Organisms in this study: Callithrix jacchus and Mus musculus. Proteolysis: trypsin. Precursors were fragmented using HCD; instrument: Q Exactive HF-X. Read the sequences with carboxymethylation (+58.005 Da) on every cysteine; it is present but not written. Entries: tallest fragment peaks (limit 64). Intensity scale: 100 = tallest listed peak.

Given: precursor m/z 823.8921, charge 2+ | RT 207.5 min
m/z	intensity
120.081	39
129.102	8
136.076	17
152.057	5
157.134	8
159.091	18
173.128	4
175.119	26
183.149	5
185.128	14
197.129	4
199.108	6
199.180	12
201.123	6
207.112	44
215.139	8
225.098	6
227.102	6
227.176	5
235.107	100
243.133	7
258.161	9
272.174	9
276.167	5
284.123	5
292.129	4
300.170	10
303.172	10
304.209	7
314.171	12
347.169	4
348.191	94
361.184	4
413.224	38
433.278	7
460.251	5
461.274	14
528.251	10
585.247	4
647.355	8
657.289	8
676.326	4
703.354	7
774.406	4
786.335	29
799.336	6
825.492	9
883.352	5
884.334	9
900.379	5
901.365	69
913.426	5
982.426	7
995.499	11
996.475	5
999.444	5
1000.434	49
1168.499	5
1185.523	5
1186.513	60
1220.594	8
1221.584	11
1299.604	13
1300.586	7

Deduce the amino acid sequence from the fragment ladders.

The precursor at m/z 823.8921, charge 2+, has a neutral mass of 1645.770 Da.

y-ion ladder, read starting at the C-terminus, from H2O plus a proton (19.018):
y1 175.119: +156.101 = R
y2 276.167: +101.048 = T
y3 413.224: +137.057 = H
y4 528.251: +115.027 = D
y5 657.289: +129.038 = E
y6 786.335: +129.046 = E
y7 901.365: +115.030 = perhaps D
y8 1000.434: +99.069 = V
y9 1186.513: +186.079 = W
y10 1299.604: +113.091 = L/I
From the last y ion up to MH+: 347.17 = a gap of unknown composition

b ions, from the N-terminus, starting at a proton (1.007):
b2 235.107: +234.100 = possibly A + Y, or F + S, or H + P (order not shown)
b3 348.191: +113.084 = L/I
b4 461.274: +113.083 = L/I
b5 647.355: +186.081 = W

Together the steps give [234.100]LLWV[115.030]EEDHTR, with each open stretch written as its mass. Read L as L or I.

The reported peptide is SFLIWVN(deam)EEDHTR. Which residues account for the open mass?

234.100 = SF (calculated 234.100)
115.030 = N(deam) (calculated 115.027)
Its calculated mass is 1645.774 Da, and the precursor gives 1645.770.

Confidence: 0.99
Fragment assignments: 120.081 = Imm-F, 159.091 = Imm-W, 175.119 = y(1), 199.180 = internal LI-CO, 207.112 = a(2), 227.176 = internal LI, 235.107 = b(2), 272.174 = internal IW-CO, 276.167 = y(2), 300.170 = internal IW, 348.191 = b(3), 413.224 = y(3), 433.278 = a(4), 461.274 = b(4), 528.251 = y(4), 585.247 = y(9)-NH3++, 647.355 = b(5), 657.289 = y(5), 786.335 = y(6), 883.352 = y(7)-H2O, 884.334 = y(7)-NH3, 901.365 = y(7), 982.426 = y(8)-H2O, 1000.434 = y(8), 1168.499 = y(9)-H2O, 1186.513 = y(9), 1299.604 = y(10)